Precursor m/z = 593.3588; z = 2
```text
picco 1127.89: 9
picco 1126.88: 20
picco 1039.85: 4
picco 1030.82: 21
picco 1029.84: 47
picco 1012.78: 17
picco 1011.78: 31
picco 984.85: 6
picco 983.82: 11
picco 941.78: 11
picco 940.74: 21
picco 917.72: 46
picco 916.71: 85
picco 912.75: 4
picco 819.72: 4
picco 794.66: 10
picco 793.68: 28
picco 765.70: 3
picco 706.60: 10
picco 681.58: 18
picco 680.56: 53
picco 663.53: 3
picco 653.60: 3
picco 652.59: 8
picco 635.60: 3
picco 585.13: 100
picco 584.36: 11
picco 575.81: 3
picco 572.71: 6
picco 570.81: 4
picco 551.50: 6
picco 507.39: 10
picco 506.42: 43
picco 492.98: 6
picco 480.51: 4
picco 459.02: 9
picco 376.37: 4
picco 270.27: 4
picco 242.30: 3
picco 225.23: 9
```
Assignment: RIPLAELFAR [99%]
Mods: none; Molecular formula: C55H92N16O13; Precursor mass error: +0.1 ppm; Matched intensity: 73%; Measured neutral mass: 1184.703 Da; Order not fixed by the main ion series: none
Ions assigned:
```text
picco 1127.89: 9 (?)
picco 1126.88: 20 (?)
picco 1039.85: 4 (?)
picco 1030.82: 21 (y9 isotope)
picco 1029.84: 47 (y9)
picco 1012.78: 17 (?)
picco 1011.78: 31 (b9)
picco 984.85: 6 (?)
picco 983.82: 11 (a9)
picco 941.78: 11 (b8 isotope)
picco 940.74: 21 (b8)
picco 917.72: 46 (y8 isotope)
picco 916.71: 85 (y8)
picco 912.75: 4 (a8)
picco 819.72: 4 (y7)
picco 794.66: 10 (b7 isotope)
picco 793.68: 28 (b7)
picco 765.70: 3 (a7)
picco 706.60: 10 (y6)
picco 681.58: 18 (b6 isotope)
picco 680.56: 53 (b6)
picco 663.53: 3 (b6-NH3)
picco 653.60: 3 (?)
picco 652.59: 8 (a6)
picco 635.60: 3 (y5)
picco 585.13: 100 (?)
picco 584.36: 11 (parent-H2O++)
picco 575.81: 3 (?)
picco 572.71: 6 (?)
picco 570.81: 4 (?)
picco 551.50: 6 (b5)
picco 507.39: 10 (y4 isotope)
picco 506.42: 43 (y4)
picco 492.98: 6 (?)
picco 480.51: 4 (b4)
picco 459.02: 9 (y8++)
picco 376.37: 4 (y3-NH3)
picco 270.27: 4 (b2)
picco 242.30: 3 (a2)
picco 225.23: 9 (?)
```

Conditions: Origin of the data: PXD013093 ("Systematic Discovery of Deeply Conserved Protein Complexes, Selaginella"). Derived from Selaginella moellendorffii. The sample was digested using trypsin. Spectra from Orbitrap Fusion Lumos. Fragment m/z values are accurate only to about 0.5.